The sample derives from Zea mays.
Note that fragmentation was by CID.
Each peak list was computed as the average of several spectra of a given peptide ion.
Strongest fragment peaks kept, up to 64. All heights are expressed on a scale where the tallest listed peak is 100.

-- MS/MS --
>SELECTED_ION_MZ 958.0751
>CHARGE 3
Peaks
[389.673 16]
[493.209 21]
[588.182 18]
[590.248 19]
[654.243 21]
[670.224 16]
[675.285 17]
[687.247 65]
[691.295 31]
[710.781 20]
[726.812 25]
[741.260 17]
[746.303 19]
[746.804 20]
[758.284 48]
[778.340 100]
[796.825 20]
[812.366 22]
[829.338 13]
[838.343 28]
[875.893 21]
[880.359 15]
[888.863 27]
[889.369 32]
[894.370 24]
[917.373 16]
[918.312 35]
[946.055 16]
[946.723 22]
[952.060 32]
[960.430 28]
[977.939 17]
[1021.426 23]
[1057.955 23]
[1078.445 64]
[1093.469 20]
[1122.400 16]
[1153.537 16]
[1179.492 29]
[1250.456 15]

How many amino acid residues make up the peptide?
The peptide is 27 residues long.

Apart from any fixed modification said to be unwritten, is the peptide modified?
Yes, it bears carbamidomethylation on C8 and carbamidomethylation on C26.

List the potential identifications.
NDQDDVAC(+57.02)GFQGLATTTGQDPSTGTC(+57.02)R
Estimated confidence: near certain, 99%

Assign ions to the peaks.
778.340	y_7
687.247	b_6
1078.445	y_10
758.284	b_7
918.312	b_8
952.060	precursor-H2O+++
691.295	y_13++
1179.492	y_11
726.812	y_14++
1021.426	y_9
1057.955	y_20++
493.209	y_4
875.893	y_17++
1093.469	y_21++
590.248	y_11++
588.182	b_5
741.260	b_7-NH3
977.939	y_19++
670.224	b_6-NH3
389.673	y_7++
1122.400	b_10
1250.456	b_11